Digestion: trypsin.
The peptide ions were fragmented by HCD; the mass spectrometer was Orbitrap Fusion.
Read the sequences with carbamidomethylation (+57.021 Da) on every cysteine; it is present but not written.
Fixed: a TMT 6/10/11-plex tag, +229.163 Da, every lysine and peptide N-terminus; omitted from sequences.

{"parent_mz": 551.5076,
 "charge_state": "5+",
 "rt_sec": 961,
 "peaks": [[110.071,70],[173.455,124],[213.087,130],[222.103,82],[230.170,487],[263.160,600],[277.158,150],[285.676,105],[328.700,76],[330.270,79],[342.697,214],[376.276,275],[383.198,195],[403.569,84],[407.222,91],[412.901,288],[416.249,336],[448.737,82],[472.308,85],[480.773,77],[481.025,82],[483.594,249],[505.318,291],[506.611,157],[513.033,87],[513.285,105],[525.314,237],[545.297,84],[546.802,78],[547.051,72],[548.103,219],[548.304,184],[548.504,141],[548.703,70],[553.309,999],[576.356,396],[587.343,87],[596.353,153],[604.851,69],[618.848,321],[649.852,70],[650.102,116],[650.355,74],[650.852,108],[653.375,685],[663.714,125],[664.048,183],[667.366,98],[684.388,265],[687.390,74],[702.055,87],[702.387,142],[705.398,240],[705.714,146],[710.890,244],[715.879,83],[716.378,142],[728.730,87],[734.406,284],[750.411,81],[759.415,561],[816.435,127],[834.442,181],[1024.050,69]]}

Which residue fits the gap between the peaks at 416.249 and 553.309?
The two peaks differ by 137.060; this matches histidine (H), residue mass 137.059.

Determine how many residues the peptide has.
15 residues.

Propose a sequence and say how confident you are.
WHPDKNPDNKEEAEK, very high

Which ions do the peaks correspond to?
376.276 = y1, 505.318 = y2, 576.356 = y3, 705.398 = y4, 834.442 = y5, 596.353 = y6++, 653.375 = y7++, 710.890 = y8++, 759.415 = y9++, 506.611 = y9+++, 816.435 = y10++, 663.714 = y11+++, 702.055 = y12+++, 734.406 = y13+++, 416.249 = b1, 553.309 = b2, 277.158 = b2++, 650.355 = b3, 383.198 = b4++, 618.848 = b6++, 412.901 = b6+++, 483.594 = b8+++, 687.390 = y4-H2O, 587.343 = y6-H2O++, 715.879 = b8-H2O++, 716.378 = b8-NH3++, 525.314 = a2, 548.103 = parent-NH3^5, 213.087 = PD internal, 472.308 = KN internal, 684.388 = PDKN internal, 110.071 = Imm-H, 230.170 = cleaved tag, 548.304 = parent-NH3^5 isotope, 548.504 = parent-NH3^5 2nd isotope, 548.703 = parent-NH3^5 3rd isotope, 664.048 = y11+++ isotope, 702.387 = y12+++ isotope

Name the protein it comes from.
DnaJ homolog subfamily B member 8 (DNAJB8, Q8NHS0), residues 30 to 44.

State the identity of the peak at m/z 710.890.
The annotation at m/z 710.890 is y8++, which stands for the last 8 residues (DNKEEAEK), charge 2+.

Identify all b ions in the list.
b1, b2, b3, b4, b6 and b8.